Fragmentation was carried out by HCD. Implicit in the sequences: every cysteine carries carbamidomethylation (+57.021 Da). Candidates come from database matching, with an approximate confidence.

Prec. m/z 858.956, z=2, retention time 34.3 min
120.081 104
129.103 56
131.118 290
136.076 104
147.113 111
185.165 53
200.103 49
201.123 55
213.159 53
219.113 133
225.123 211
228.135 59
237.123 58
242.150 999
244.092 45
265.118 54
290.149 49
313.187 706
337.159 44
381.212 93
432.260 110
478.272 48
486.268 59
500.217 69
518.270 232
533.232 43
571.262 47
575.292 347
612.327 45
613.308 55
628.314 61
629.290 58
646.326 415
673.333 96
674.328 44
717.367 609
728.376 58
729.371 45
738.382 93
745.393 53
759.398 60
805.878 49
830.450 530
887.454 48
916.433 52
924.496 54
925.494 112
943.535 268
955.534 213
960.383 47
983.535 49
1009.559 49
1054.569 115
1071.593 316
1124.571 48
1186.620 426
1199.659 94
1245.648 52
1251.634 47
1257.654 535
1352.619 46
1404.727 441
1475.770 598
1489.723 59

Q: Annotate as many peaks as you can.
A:
147.113,y1
381.212,y3
518.270,y4
575.292,y5
717.367,y7
830.450,y8
943.535,y9
1186.620,y11
1257.654,y12
1404.727,y13
1475.770,y14
738.382,y14²⁺
242.150,b2
313.187,b3
646.326,b6
887.454,b8
1071.593,b10
129.103,y1-H2O
201.123,y2-NH3
729.371,y14-H2O²⁺
225.123,b2-NH3
628.314,b6-H2O
629.290,b6-NH3
200.103,internal QA
219.113,internal AF
244.092,internal DQ
290.149,internal AFA
337.159,internal AAGH
120.081,imm. F
136.076,imm. Y

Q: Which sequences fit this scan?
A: LQAFADQLIAAGHYAK (prob. 99%)

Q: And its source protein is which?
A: Spectrin alpha chain, non-erythrocytic 1 (SPTAN1, Q13813), residues 1504 to 1519.

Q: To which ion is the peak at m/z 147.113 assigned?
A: mz=147.113; ion=y1; description=the last residue (K), charge 1+

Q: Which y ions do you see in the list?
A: y1, y3, y4, y5, y7, y8, y9, y11, y12, y13 and y14.